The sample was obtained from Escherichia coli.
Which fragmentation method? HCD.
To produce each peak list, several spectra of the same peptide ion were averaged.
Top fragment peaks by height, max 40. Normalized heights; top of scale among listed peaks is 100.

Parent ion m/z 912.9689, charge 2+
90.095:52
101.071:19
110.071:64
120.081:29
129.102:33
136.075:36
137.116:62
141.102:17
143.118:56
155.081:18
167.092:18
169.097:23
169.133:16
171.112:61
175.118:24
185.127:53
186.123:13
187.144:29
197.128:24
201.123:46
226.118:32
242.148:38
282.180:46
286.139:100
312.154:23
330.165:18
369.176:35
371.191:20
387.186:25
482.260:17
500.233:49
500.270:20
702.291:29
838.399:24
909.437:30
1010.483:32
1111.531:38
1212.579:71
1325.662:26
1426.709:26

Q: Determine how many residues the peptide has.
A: It has 17 residues.

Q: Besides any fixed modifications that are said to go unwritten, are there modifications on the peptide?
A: Yes. What should be reported: a heavy SILAC label on K11 and a heavy SILAC label on R17.

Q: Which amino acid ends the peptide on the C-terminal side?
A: That is arginine (R).

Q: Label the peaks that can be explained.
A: [(185.127, "y1 +R(+10.01)"), (242.148, "y2 +G"), (371.191, "y3 +E"), (500.233, "y4 +E"), (702.291, "y6 +SD"), (838.399, "y7 +K(+8.01)"), (909.437, "y8 +A"), (1010.483, "y9 +T"), (1111.531, "y10 +T"), (1212.579, "y11 +T"), (1426.709, "y13 +TI"), (171.112, "b2 +GL"), (286.139, "b3 +D"), (500.270, "b5 +IT"), (482.260, "b5-H2O"), (143.118, "a2"), (312.154, "internal-DIT-H2O"), (330.165, "internal-DIT")]

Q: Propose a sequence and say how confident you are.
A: GLDITITTTAK(+8.01)SDEEGR(+10.01) [99%]

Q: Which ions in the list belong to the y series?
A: y1, y2, y3, y4, y6, y7, y8, y9, y10, y11 and y13.

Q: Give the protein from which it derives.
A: Large ribosomal subunit protein uL5 (rplE, P62399), residues 151 to 167.

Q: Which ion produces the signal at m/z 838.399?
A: That peak, m/z 838.399, is y7: the last 7 residues (KSDEEGR), charge 1+.